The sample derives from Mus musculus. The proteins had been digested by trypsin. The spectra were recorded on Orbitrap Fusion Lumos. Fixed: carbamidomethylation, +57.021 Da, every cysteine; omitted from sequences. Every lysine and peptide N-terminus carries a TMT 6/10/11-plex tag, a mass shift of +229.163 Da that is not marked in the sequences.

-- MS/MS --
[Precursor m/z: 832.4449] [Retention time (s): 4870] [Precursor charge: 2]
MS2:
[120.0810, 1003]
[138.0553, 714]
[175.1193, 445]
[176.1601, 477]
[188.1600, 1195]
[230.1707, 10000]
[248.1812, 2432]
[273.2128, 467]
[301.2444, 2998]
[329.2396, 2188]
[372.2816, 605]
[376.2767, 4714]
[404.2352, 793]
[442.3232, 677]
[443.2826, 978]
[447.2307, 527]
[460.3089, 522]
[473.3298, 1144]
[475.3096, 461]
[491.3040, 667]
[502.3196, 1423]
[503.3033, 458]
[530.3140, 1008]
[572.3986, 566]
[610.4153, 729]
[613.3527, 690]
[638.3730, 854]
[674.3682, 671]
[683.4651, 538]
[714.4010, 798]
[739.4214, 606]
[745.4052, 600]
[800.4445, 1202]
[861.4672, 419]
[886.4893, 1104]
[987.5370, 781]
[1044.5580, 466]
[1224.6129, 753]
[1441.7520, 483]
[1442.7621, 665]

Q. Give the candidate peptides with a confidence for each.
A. VNSM(ox)TFTFDK
Conf.: 0.99

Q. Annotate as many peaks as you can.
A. 376.28 = y1, 491.30 = y2, 638.37 = y3, 739.42 = y4, 886.49 = y5, 987.54 = y6, 329.24 = b1, 443.28 = b2, 530.31 = b3, 613.35 = b4-CH4SO, 714.40 = b5-CH4SO, 861.47 = b6-CH4SO, 1224.61 = b9-CH4SO, 301.24 = a1, 502.32 = a3, 800.44 = p-CH4SO^2+, 120.08 = Imm-F, 230.17 = intact tag

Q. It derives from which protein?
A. BOS complex subunit NOMO1 (Nomo1, Q6GQT9), residues 532 to 541.

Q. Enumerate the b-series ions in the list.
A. b1, b2 and b3.